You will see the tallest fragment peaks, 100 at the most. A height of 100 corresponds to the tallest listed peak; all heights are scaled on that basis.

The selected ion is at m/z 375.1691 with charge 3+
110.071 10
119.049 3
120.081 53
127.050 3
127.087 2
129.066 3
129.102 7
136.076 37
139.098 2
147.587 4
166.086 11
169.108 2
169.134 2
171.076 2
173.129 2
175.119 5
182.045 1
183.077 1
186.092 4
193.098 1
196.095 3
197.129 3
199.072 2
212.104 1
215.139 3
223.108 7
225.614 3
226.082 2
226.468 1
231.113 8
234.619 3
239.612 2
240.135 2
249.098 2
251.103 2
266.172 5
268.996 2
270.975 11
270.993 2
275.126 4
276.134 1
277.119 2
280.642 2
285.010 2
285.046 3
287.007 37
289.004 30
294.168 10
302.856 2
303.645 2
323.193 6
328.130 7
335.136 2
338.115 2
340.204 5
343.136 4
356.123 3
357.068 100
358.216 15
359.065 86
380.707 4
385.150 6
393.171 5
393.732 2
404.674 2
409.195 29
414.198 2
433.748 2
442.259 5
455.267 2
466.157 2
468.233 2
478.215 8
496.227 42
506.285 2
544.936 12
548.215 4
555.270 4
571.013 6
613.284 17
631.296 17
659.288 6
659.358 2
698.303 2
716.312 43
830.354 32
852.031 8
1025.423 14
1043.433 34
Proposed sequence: RHDSYGNQF [99%]
Modified residues: none
Formula: C48H66N16O16
Calculated mass: 1122.4843 Da
Precursor error: +1.1 ppm
Intensity explained: 38%
Backbone bonds with an ion: 7 of 8
Protein's organism: Homo sapiens
Order not shown by the fragments: R1-H2
Ions assigned: 110.07 is Imm-H, 120.08 is Imm-F, 136.08 is Imm-Y, 147.59 is b2++, 166.09 is y1, 196.10 is b3-H2O++, 239.61 is b4-H2O++, 266.17 is a2, 276.13 is y2-H2O, 277.12 is y2-NH3, 294.17 is b2, 335.14 is int YGN, 409.20 is b3, 468.23 is a4, 478.22 is b4-H2O, 496.23 is b4, 631.30 is a5, 659.29 is b5, 698.30 is b6-H2O, 716.31 is b6, 830.35 is b7

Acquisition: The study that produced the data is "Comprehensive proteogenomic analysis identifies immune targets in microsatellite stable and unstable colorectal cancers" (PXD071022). Sample from Homo sapiens. The sample: material: primary tumor tissue (colon); clinical group: colorectal adenocarcinoma; extract: HLA class I peptides (W6/32 immunoprecipitation). These are peptides measured without any protease digest. Instrument = Orbitrap Ascend.